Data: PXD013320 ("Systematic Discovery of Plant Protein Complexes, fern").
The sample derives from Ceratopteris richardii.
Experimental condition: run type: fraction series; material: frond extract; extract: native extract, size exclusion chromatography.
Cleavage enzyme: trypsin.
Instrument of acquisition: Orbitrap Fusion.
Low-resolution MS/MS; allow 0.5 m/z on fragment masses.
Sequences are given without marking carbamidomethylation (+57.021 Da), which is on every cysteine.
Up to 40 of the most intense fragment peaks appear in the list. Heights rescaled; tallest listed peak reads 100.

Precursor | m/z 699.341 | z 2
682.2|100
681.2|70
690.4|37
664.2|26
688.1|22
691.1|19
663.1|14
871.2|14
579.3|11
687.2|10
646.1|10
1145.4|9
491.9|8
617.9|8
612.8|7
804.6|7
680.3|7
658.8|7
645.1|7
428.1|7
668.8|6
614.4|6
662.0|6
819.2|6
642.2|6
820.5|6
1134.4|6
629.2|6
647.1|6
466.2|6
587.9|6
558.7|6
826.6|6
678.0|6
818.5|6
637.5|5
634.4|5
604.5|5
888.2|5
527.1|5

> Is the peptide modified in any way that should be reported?
No.

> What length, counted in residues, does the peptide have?
11 amino acid residues.

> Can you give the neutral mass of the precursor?
1396.667 Da, from (m/z − 1.00728) × 2.

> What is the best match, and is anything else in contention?
* TYYVYELNVPH	98%

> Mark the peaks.
y4 466.2
y5 579.3
y7 871.2
b3 428.1
b4 527.1
b6 819.2
b9 1145.4
p-H2O²⁺ 690.4

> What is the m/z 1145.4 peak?
The peak at m/z 1145.4 belongs to b9, i.e. the first 9 residues (TYYVYELNV), charge 1+.

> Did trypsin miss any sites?
Missed cleavages: none.